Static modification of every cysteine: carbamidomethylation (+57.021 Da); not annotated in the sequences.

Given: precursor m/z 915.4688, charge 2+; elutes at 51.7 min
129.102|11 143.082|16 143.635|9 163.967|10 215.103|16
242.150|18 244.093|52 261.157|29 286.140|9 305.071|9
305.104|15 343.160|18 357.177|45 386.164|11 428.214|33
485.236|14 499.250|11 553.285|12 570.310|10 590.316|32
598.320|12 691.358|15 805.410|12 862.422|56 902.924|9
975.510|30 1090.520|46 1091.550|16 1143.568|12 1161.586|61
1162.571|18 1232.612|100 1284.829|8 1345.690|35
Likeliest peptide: AAVDQLAADLGNTSLENK, probability 0.99
PTMs: none | Precursor error: +3.5 ppm | Matched intensity: 77% | Bonds covered: 12 of 17 | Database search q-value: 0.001 | From protein: Polyadenylate-binding protein (SMACR_03445, A0A8S8ZXM2) | Position in protein: 7-24 | Organism: Sordaria macrospora | Order not shown by the fragments: A8-D9, S14-E16, N17-K18
Interpreted peaks: 129.102 [y1-H2O], 143.082 [b2], 215.103 [internal VD], 242.150 [b3], 244.093 [internal DQ], 261.157 [y2], 286.140 [internal AVD], 343.160 [internal VDQ], 357.177 [b4], 428.214 [internal DQLA], 485.236 [b5], 590.316 [y5], 598.320 [b6], 691.358 [y6], 805.410 [y7], 862.422 [y8], 975.510 [y9], 1143.568 [y11-H2O], 1161.586 [y11], 1232.612 [y12], 1345.690 [y13]

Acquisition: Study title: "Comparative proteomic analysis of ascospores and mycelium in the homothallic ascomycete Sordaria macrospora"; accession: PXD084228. Taxonomy: Sordaria macrospora. Experimental condition: genotype: wild type; medium: SWG medium. Proteins were cut into peptides with trypsin. Acquisition: HCD on Q Exactive HF.